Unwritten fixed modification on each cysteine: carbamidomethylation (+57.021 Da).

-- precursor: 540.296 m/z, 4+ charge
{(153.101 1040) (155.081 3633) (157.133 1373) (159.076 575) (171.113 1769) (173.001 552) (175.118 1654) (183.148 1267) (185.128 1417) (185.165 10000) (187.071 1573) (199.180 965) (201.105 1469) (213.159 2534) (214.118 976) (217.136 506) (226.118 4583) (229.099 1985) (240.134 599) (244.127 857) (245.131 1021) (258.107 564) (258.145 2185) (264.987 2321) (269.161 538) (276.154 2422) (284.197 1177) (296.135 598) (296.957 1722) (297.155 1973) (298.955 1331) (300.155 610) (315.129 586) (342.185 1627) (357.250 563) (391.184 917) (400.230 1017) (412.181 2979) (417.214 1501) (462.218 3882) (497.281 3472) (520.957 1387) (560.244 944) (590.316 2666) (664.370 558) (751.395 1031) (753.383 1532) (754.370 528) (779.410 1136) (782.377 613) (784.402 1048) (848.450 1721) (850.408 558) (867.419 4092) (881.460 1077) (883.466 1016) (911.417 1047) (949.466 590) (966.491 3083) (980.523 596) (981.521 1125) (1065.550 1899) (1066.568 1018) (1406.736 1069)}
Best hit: VIPGAADKPMIVVNYKGEEK - firm, 99%
Chemical formula: C97H160N24O29S | Theoretical neutral mass: 2157.1504 Da | Intensity explained: 48% | Bond coverage: 10 of 19 | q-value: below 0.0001 | Source protein: Uncharacterized protein (LOC100798307, A0A0R0KKU3) | Residues: 97-116 | Organism: Glycine max
Labelled peaks: a2 = 185.165 | int PGA = 226.118 | y7 = 867.419 | y4 = 462.218 | y8 = 966.491 | int PGAAD = 412.181 | y5 = 590.316 | b2 = 213.159 | y2 = 276.154 | y2-H2O = 258.145 | int PGAA = 297.155 | y9 = 1065.550 | int PMI = 342.185 | y6 = 753.383 | y12 = 1406.736 | b10 = 980.523 | y8-NH3 = 949.466 | int GAAD = 315.129 | int AAD = 258.107

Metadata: The origin of the sample is Glycine max. Conditions of this sample: material: leaf; setting: growth chamber, vermiculite; time: 28 days after planting. The peptides come from proteins digested with trypsin. Run on Q Exactive HF.